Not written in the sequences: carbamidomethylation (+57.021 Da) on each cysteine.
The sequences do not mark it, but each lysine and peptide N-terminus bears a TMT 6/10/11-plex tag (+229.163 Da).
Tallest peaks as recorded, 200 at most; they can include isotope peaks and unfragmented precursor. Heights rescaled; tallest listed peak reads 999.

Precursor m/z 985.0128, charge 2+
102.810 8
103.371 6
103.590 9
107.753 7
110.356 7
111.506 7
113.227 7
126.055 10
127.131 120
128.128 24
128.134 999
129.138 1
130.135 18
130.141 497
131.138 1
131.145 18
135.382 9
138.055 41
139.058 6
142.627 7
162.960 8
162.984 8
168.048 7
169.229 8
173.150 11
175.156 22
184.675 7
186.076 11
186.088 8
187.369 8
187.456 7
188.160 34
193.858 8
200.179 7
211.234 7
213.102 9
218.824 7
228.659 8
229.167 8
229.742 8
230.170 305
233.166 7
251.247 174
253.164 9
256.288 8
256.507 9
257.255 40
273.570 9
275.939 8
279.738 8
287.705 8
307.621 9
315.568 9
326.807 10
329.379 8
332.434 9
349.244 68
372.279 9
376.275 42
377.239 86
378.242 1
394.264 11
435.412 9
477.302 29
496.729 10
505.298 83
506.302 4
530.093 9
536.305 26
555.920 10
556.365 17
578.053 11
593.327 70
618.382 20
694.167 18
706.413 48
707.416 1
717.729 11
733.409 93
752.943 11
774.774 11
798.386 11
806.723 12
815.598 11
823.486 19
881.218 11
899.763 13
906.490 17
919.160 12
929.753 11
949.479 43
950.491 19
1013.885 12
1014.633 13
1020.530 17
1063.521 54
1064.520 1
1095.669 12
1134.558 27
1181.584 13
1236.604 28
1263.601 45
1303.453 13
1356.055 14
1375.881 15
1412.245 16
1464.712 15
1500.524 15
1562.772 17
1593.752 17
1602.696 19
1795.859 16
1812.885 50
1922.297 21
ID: FQLDTDNAELGCK, 99%
Theoretical neutral mass: 1968.0028 Da
Source protein: VWFD domain-containing protein (MGAL_10B075027, A0A8B6DL53)
Location: 148-160
Residues the ladder does not order: T5-D6
Matched peaks:
- tag reporter, 127.131
- tag reporter, 128.128
- tag reporter, 128.134
- tag reporter, 129.138
- tag reporter, 130.135
- tag reporter, 130.141
- tag reporter, 131.138
- tag reporter, 131.145
- intact tag, 230.170
- a1, 349.244
- y1, 376.275
- b1, 377.239
- b1 isotope, 378.242
- a2, 477.302
- b2, 505.298
- b2 isotope, 506.302
- y2, 536.305
- y3, 593.327
- b3, 618.382
- y4, 706.413
- y4 isotope, 707.416
- b4, 733.409
- y6, 906.490
- b6, 949.479
- y7, 1020.530
- b7, 1063.521
- b7 isotope, 1064.520
- b8, 1134.558
- y9, 1236.604
- b9, 1263.601
- y11, 1464.712
- b12, 1593.752

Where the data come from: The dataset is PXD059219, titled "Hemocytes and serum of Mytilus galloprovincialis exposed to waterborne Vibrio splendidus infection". Species: Mytilus galloprovincialis. Digest: trypsin. What were the spectra measured on? LTQ Orbitrap Elite.